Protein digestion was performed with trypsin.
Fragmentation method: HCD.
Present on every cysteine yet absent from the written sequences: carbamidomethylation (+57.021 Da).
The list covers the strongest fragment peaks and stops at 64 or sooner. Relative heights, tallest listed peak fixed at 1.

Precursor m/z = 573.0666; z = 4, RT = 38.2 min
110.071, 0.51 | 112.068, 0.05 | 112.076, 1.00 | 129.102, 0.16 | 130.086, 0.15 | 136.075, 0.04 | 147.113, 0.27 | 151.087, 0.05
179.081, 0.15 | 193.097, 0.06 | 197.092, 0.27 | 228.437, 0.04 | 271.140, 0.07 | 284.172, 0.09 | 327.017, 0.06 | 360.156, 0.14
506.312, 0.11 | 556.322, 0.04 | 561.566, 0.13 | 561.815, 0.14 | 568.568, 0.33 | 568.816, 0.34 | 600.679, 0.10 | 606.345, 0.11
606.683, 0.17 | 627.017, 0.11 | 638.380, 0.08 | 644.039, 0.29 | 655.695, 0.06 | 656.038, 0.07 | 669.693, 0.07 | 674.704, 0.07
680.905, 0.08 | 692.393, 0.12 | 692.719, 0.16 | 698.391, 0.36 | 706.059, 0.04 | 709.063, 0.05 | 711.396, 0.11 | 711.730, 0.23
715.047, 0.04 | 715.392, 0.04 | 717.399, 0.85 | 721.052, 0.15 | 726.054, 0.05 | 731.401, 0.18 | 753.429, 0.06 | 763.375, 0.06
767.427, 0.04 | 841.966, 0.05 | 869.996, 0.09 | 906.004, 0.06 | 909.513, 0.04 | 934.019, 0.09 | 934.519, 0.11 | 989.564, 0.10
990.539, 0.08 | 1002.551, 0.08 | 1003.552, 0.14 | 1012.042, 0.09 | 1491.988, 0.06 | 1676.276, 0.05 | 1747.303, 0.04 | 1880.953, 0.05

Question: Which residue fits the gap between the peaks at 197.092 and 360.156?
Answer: Gap 163.064: tyrosine (Y), residue mass 163.063.

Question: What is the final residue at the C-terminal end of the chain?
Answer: It is lysine (K).

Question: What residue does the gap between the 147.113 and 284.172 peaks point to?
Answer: A residue mass of 137.059, that of histidine (H), matches the observed gap of 137.059.

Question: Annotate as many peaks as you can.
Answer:
- 112.076: a1
- 717.399: y18^3+
- 110.071: imm(H)
- 698.391: y17^3+
- 568.816: precursor-NH3^4+
- 568.568: precursor-H2O^4+
- 644.039: y16^3+
- 197.092: b2
- 147.113: y1
- 606.683: y15^3+ iso1
- 129.102: y1-H2O
- 130.086: y1-NH3
- 179.081: b2-H2O
- 1003.552: b17^2+
- 360.156: b3
- 606.345: y15^3+
- 506.312: y12^3+
- 284.172: y2
- 680.905: y11^2+
- 271.140: y4^2+
- 753.429: y6
- 715.047: b18^3+
- 136.075: imm(Y)

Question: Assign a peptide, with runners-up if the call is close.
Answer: [+42.0106]-PGYLANDRLLPQRVLEQHK
Posterior probability: 99%

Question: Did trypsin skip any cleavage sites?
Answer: 2 found, after R8 and R13.

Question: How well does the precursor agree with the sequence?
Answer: Computed m/z 573.0670, giving -0.7 ppm error.